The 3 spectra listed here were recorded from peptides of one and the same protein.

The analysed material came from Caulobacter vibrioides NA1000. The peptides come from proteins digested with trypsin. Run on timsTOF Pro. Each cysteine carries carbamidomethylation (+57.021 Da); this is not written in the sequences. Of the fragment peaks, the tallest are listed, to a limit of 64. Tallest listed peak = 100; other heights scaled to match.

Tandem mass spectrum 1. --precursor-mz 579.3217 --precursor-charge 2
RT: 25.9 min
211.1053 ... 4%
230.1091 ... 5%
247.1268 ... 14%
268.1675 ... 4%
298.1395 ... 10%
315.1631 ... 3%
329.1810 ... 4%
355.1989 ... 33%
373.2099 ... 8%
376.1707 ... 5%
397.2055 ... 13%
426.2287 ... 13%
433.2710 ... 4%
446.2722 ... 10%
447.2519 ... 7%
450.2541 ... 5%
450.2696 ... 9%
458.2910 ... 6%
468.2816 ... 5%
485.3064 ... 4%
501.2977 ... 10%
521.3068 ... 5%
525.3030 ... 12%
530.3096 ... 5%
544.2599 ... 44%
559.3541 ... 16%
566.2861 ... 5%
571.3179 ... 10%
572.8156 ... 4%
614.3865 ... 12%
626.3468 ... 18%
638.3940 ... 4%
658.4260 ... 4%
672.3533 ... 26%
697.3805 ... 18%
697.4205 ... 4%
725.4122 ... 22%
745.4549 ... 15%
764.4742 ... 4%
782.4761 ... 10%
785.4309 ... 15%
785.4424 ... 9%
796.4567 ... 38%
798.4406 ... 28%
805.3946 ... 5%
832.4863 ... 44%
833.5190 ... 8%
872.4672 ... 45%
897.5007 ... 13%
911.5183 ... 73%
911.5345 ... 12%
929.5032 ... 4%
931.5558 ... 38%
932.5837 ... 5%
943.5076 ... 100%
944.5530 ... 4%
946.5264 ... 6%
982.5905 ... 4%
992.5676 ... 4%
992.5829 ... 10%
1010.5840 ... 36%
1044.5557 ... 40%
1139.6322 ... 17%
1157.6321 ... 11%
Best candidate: ITASLKPAEVE (high)
Fragment assignments:
247.1268,y2 +VE
376.1707,y3 +E
544.2599,y5 +PA
672.3533,y6 +K
785.4424,y7 +L
872.4672,y8 +S
943.5076,y9 +A
1044.5557,y10 +T
373.2099,b4
614.3865,b6 +LK
782.4761,b8 +PA
911.5183,b9 +E
1010.5840,b10 +V
268.1675,b3-H2O
355.1989,b4-H2O
468.2816,b5-H2O
992.5829,b10-H2O
982.5905,a10
1157.6321,prec
298.1395,int PAE
397.2055,int PAEV

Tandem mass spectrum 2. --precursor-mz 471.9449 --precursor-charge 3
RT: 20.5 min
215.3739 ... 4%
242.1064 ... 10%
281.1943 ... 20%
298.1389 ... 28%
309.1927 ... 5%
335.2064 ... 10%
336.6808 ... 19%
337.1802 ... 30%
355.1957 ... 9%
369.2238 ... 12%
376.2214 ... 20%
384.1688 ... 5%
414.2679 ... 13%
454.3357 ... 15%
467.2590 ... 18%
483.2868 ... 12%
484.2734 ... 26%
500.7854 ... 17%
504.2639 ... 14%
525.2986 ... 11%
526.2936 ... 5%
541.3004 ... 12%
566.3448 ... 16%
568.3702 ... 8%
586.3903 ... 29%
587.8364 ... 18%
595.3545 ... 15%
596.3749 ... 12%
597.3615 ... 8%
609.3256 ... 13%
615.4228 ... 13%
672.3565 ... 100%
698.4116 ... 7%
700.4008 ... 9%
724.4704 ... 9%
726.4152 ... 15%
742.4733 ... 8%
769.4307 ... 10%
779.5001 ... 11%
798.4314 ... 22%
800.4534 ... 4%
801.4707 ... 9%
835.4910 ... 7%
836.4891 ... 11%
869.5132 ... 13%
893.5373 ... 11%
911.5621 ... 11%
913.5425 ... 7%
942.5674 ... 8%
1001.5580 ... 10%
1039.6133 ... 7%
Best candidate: KITASLKPAEVEK (high)
Fragment assignments:
504.2639,y4
672.3565,y6 +PA
336.6808,y6^2+
800.4534,y7 +K
913.5425,y8 +L
500.7854,y9^2+ +S
414.2679,b4
742.4733,b7 +SLK
1039.6133,b10 +PAE
483.2868,b5-H2O
484.2734,b5-NH3
596.3749,b6-H2O
597.3615,b6-NH3
724.4704,b7-H2O
893.5373,b9-NH3
298.1389,int PAE

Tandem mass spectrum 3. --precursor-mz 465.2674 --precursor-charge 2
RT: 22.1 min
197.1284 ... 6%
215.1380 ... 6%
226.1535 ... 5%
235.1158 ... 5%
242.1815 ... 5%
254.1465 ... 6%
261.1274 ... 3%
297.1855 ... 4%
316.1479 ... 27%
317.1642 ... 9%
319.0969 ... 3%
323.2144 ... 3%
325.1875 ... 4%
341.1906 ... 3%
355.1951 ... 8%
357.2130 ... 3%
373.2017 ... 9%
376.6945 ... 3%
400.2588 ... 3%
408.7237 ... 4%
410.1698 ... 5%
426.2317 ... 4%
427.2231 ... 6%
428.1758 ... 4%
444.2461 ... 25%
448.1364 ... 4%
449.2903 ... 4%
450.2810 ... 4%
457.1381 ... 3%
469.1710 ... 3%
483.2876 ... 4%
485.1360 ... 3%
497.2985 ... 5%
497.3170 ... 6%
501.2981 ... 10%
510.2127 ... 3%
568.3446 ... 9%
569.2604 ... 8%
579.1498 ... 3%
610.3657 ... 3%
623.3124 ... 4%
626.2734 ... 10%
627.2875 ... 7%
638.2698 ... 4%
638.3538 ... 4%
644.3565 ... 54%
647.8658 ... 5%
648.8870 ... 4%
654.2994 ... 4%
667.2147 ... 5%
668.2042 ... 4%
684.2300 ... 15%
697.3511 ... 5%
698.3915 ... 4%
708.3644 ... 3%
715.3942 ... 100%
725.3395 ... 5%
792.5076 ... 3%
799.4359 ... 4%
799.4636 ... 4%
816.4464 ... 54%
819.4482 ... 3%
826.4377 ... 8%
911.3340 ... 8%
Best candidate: ITASLKPAE (high)
Fragment assignments:
316.1479,y3 +PAE
444.2461,y4 +K
644.3565,y6 +SL
715.3942,y7 +A
816.4464,y8 +T
408.7237,y8^2+
215.1380,b2 +IT
373.2017,b4 +AS
426.2317,y4-H2O
197.1284,b2-H2O
355.1951,b4-H2O
226.1535,int KP

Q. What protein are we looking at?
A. Large ribosomal subunit protein uL13 (rplM, A0A0H3C7X8).

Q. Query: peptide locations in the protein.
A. KITASLKPAEVEK (3-15), ITASLKPAE (4-12), ITASLKPAEVE (4-14).

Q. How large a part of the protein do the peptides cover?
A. 8%, that is 13 of 157 residues.